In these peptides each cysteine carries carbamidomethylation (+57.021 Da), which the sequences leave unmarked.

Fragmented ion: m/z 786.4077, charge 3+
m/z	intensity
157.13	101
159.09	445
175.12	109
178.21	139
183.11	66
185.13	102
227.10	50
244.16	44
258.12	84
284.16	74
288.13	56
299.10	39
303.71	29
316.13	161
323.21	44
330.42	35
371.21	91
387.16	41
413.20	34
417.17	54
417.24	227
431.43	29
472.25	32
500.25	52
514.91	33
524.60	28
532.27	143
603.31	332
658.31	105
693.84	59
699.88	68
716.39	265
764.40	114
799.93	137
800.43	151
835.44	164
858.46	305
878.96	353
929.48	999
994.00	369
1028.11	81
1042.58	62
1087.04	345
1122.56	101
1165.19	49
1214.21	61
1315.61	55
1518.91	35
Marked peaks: 175.12 y1; 417.24 y3; 532.27 y4; 603.31 y5; 716.39 y6; 858.46 y8; 1042.58 y10; 699.88 y13++; 764.40 y14++; 799.93 y15++; 835.44 y16++; 878.96 y17++; 929.48 y18++; 994.00 y19++; 1087.04 y20++; 1122.56 y21++; 185.13 b2; 371.21 b3; 500.25 b4; 1315.61 b12; 658.31 b12++; 258.12 y4-NH3++; 157.13 a2; 472.25 a4; 288.13 int. WE-CO; 316.13 int. WE; 387.16 int. AWE; 417.17 int. WET; 159.09 imm(W); 800.43 y15++ M+1
Candidate sequences:
  LAWETSAAERAELAAALADIER (0.99)
Mods: none
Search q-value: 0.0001
From protein: Hexapeptide transferase family protein (MSMEI_1024, I7FB24)
Species: Mycolicibacterium smegmatis

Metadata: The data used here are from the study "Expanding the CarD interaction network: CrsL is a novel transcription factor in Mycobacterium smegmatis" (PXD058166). Origin (species): Mycolicibacterium smegmatis. Sample conditions: material: cells; genotype: ApeB-FLAG; treatment: anhydrotetracycline induction; dose: 10 ng/mL anhydrotetracycline; time: stationary phase (24 h); medium: Middlebrook 7H9 with 0.2% glycerol and 0.05% Tween 80; extract: anti-FLAG immunoprecipitation eluate. The proteins were cleaved with trypsin. For these measurements the instrument was Orbitrap Fusion Lumos and fragmentation was done by HCD.